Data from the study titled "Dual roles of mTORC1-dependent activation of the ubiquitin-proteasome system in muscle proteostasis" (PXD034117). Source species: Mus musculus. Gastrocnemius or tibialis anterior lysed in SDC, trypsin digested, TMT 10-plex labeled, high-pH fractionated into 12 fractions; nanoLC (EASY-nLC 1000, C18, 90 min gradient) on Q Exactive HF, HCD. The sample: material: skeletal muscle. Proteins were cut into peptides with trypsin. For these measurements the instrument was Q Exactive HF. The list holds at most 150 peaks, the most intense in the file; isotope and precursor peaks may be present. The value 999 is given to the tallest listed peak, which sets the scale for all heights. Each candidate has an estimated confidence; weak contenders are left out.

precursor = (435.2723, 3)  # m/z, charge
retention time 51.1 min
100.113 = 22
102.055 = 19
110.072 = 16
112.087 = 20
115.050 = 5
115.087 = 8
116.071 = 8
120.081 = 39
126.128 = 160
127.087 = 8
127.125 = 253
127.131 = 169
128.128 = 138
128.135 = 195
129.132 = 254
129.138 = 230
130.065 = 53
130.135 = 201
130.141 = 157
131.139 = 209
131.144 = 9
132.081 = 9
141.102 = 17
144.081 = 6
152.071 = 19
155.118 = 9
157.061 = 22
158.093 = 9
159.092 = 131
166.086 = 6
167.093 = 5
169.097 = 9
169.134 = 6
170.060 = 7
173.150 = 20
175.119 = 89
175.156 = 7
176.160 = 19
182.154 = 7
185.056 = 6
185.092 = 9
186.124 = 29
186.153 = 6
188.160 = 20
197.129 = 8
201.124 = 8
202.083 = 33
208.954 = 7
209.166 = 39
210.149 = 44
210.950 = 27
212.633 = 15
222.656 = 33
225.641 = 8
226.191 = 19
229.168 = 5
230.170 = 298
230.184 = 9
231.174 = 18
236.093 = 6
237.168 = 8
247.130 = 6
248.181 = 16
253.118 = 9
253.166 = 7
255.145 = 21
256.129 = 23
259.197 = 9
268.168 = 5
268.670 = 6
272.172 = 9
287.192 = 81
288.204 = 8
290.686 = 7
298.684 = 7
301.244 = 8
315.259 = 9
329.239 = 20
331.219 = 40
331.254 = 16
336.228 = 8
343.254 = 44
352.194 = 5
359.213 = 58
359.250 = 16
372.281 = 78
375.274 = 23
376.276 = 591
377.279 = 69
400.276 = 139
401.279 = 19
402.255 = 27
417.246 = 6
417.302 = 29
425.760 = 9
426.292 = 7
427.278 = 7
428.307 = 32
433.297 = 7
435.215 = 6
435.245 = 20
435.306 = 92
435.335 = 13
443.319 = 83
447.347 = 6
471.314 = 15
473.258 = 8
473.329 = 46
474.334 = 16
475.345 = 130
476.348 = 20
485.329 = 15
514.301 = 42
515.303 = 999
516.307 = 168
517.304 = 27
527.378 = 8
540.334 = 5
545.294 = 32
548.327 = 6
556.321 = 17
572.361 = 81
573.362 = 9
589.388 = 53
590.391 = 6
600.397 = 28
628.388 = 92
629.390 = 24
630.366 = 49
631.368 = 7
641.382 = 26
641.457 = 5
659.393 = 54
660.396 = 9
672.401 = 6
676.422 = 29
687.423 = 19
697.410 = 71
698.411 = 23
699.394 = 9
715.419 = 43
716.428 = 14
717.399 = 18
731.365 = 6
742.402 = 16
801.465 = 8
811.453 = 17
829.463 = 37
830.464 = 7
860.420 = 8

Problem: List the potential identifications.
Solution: [TMT6plex]-GLDISNVK[TMT6plex] 0.99

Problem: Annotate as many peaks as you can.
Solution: y1 +K[TMT6plex] (376.28), y2 +V (475.35), y3 +N (589.39), y4 +S (676.42), b1 +[TMT6plex]-G (287.19), b2 +L (400.28), b3 +D (515.30), b4 +I (628.39), b5 +S (715.42), b6 +N (829.46), y1-NH3 (359.25), y3-NH3 (572.36), y4-NH3 (659.39), b5-H2O (697.41), b6-H2O (811.45), a1 (259.20), a2 (372.28), a4 (600.40), a5 (687.42), a6 (801.47), int IS (201.12), int SN (202.08), cleaved tag (230.17), reporter (126.13), reporter (127.13), reporter (127.13), reporter (128.13), reporter (128.14), reporter (129.13), reporter (129.14), reporter (130.14), reporter (130.14), reporter (131.14), reporter (131.14), cleaved tag M+1 (231.17), y1 M+1 (377.28), b2 M+1 (401.28), y2 M+1 (476.35), b3 M+1 (516.31), y3-NH3 M+1 (573.36), y3 M+1 (590.39), b4 M+1 (629.39), y4-NH3 M+1 (660.40), b5-H2O M+1 (698.41), b5 M+1 (716.43), b6 M+1 (830.46)